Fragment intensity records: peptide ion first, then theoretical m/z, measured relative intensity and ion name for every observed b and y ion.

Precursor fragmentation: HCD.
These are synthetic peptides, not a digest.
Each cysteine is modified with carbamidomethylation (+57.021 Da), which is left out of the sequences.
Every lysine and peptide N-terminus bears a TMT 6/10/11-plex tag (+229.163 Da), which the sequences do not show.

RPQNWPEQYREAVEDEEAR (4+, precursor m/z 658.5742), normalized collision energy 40
175.119	659	y1
193.639	60	b1++
246.156	999	y2
306.195	40	b3++
363.216	240	b4++
375.199	190	y3
386.271	120	b1
456.256	240	b5++
483.324	110	b2
504.241	519	y4
504.782	60	b6++
528.946	80	b10+++
569.304	450	b7++
571.960	50	b11+++
574.264	20	y14+++
595.639	50	b12+++
611.383	40	b3
619.268	150	y5
628.662	80	b13+++
633.333	360	b8++
671.676	120	b14+++
683.815	40	y11++
710.018	569	b15+++
714.865	120	b9++
725.426	140	b4
747.845	170	y12++
748.311	370	y6
753.033	160	b16+++
792.915	20	b10++
796.047	110	b17+++
812.366	160	y13++
819.726	30	b18+++
847.379	180	y7
860.892	709	y14++
892.955	30	b12++
911.505	100	b5
918.416	220	y8
942.489	30	b13++
953.932	100	y15++
1007.011	30	b14++
1010.953	40	y16++
1047.459	190	y9
1064.524	210	b15++
1123.509	80	y18++
1129.045	50	b16++
1137.600	60	b7
1265.659	20	b8

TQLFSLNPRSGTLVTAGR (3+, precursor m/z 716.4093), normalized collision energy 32
175.119	726	y1
303.178	91	y3
331.218	454	b1
404.225	272	y4
459.276	454	b2
503.294	182	y5
557.820	545	y11++
572.361	726	b3
614.841	91	y12++
616.378	272	y6
643.875	363	b9++
671.383	182	y13++
687.391	182	b10++
714.900	182	y14++
719.429	545	b4
766.425	272	b12++
774.447	363	y8
788.434	818	y15++
806.461	818	b5
822.967	908	b13++
844.976	454	y16++
861.479	818	y9
872.501	908	b14++
909.005	999	y17++
919.545	545	b6
923.025	636	b15++
958.544	454	b16++
987.055	999	b17++
1033.588	818	b7

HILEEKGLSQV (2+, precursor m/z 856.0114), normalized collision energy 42
367.229	999	b1
480.313	490	b2
593.397	230	b3
604.874	70	b6++
633.385	110	b7++
722.440	190	b4
733.443	50	b9++
851.482	150	b5
860.540	140	y6
989.583	90	y7
1118.625	80	y8
1231.710	90	y9

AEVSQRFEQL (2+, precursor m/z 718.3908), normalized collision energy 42
132.102	90	y1
260.160	90	y2
301.207	490	b1
430.250	999	b2
450.759	370	b6++
454.235	70	y7++
529.318	749	b3
588.814	280	b8++
616.350	659	b4
652.843	90	b9++
692.373	80	y5
744.409	310	b5
820.431	70	y6
907.463	180	y7
1006.532	210	y8
1135.574	170	y9

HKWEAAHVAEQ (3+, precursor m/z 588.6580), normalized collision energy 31
147.076	260	y1
276.119	70	y2
347.156	50	y3
362.747	30	b2++
367.229	20	b1
446.225	30	y4
455.787	20	b3++
520.308	70	b4++
555.827	130	b5++
591.345	889	b6++
659.875	999	b7++
709.409	300	b8++
744.927	250	b9++
809.449	140	b10++
1181.683	40	b6

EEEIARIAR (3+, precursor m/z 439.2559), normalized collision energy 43
175.119	999	y1
246.156	290	y2
258.174	50	y4++
293.693	90	y5++
350.235	360	y6++
359.213	290	b1
359.240	190	y3
414.756	130	y7++
479.277	260	y8++
488.255	649	b2
535.806	20	b7++
586.378	20	y5
617.298	539	b3
730.382	80	b4
801.419	60	b5
957.548	10	y8

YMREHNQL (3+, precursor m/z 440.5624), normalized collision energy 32
132.102	90	y1
260.160	10	y2
340.691	90	b3++
393.234	30	b1
405.212	230	b4++
473.742	999	b5++
524.274	20	b2
530.763	809	b6++
594.793	240	b7++
809.418	20	b4

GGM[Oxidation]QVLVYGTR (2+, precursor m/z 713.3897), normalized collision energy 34
175.119	999	y1
276.167	90	y2
287.192	220	b1
333.188	240	y3
344.213	230	b2
491.249	40	b3
496.251	260	y4
595.320	170	y5
619.307	200	b4
708.404	260	y6
718.376	310	b5
807.472	160	y7
831.460	240	b6
930.528	200	b7
935.531	230	y8
1082.566	50	y9

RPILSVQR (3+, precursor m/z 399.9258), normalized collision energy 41
175.119	999	y1
193.639	80	b1++
242.166	30	b2++
298.708	40	b3++
303.178	140	y2
355.250	50	b4++
358.227	20	y6++
386.271	70	b1
398.766	260	b5++
402.246	130	y3
448.300	30	b6++
483.324	110	b2
489.278	549	y4
596.408	30	b3
602.362	300	y5
709.492	30	b4
715.446	40	y6
796.524	70	b5
812.499	180	y7

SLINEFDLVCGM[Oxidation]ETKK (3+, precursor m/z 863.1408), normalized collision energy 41
317.202	709	b1
367.270	200	y2++
376.276	370	y1
417.794	130	y3++
430.286	999	b2
482.316	100	y4++
543.370	709	b3
657.413	509	b4
664.359	20	y7++
733.534	130	y2
770.436	20	y9++
786.456	569	b5
834.581	140	y3
933.524	120	b6
963.624	90	y4
1048.551	889	b7
1106.573	90	b15++
1161.635	210	b8
1260.704	90	b9
1420.734	10	b10
1477.756	10	b11

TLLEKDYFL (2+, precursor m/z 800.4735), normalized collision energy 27
279.170	20	y2
331.218	100	b1
444.302	100	b2
522.347	80	b5++
557.386	90	b3
579.860	999	b6++
661.392	420	b7++
686.429	90	b4
734.926	619	b8++
914.518	80	y5
1043.561	50	y6
1156.645	50	y7
1269.729	60	y8